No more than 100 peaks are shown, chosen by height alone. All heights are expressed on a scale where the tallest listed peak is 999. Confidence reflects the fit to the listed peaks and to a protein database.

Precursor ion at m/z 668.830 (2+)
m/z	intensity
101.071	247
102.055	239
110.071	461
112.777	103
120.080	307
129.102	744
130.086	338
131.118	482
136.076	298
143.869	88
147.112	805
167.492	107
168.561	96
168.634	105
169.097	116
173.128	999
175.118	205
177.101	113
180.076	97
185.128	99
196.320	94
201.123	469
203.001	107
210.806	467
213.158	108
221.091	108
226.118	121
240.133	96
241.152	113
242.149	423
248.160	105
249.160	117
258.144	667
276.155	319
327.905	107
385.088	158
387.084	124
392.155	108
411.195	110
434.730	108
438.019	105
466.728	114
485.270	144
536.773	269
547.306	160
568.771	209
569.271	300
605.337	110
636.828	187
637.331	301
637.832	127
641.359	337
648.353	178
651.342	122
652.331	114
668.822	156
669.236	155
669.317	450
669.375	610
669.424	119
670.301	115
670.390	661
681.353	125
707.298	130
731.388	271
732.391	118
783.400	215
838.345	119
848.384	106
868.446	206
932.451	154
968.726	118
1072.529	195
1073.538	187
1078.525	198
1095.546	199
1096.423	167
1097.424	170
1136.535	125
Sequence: SIGFHM[+15.9949]TGTLEK
Probability: 99%
Mods: oxidation on M6
Elemental formula: C58H93N15O19S
Intensity explained: 42%
Backbone bonds with an ion: 7 of 11
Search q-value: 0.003
Order not fixed by the main ion series: S1-I2, H5-M6, G8-L10
Identified fragments:
173.128 a2
147.112 y1
129.102 y1-H2O
258.144 b3
201.123 b2
110.071 imm(H)
130.086 y1-NH3
276.155 y2
120.080 imm(F)
731.388 y7-CH4SO
536.773 y10-CH4SO++
102.055 imm(E)
568.771 y10++
868.446 y8-CH4SO
636.828 prec-CH4SO++
648.353 y6
547.306 y5
932.451 y8
1136.535 y10
732.391 y7-CH4SO M+1
466.728 y8++
434.730 y8-CH4SO++
240.133 b3-H2O

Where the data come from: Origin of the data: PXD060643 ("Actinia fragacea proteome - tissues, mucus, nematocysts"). Derived from Actinia fragacea. The sample: material: nematocysts; extract: SDT buffer protein extract, trypsin digest. The sample was digested using trypsin. MS/MS acquired on Q Exactive HF.